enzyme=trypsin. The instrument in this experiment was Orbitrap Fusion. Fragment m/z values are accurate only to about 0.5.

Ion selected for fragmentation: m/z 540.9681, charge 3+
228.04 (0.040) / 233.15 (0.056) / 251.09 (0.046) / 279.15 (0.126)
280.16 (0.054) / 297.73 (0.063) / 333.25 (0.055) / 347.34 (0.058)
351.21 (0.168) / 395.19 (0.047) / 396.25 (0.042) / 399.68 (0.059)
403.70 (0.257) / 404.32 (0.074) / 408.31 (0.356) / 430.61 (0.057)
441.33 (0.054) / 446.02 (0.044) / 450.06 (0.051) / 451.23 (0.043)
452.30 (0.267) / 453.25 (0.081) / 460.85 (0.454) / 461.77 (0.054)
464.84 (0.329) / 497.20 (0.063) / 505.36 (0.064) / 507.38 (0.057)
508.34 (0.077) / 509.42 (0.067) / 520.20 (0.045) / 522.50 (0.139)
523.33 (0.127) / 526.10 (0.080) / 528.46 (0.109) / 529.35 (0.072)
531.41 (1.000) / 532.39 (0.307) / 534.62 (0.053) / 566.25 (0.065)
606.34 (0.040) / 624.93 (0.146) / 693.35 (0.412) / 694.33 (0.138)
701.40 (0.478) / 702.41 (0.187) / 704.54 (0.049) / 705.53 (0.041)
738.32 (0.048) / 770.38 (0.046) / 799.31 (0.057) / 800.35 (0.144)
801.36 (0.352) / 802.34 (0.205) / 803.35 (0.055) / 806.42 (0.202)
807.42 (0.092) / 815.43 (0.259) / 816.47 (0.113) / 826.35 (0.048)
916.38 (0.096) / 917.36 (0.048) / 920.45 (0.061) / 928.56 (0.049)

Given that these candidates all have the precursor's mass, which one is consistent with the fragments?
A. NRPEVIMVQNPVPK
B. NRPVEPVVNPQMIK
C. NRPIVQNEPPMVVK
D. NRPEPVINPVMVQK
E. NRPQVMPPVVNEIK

Answer D: NRPEPVINPVMVQK.

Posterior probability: 99%
Peak identities: 505.36: y4, 701.40: y6, 815.43: y7, 408.31: y7^2, 928.56: y8, 464.84: y8^2, 497.20: b4, 693.35: b6, 806.42: b7, 403.70: b7^2, 920.45: b8, 460.85: b8^2, 351.21: b3-NH3 or y6^2, 694.33: b6 13C, 702.41: y6 13C, 807.42: b7 13C, 816.47: y7 13C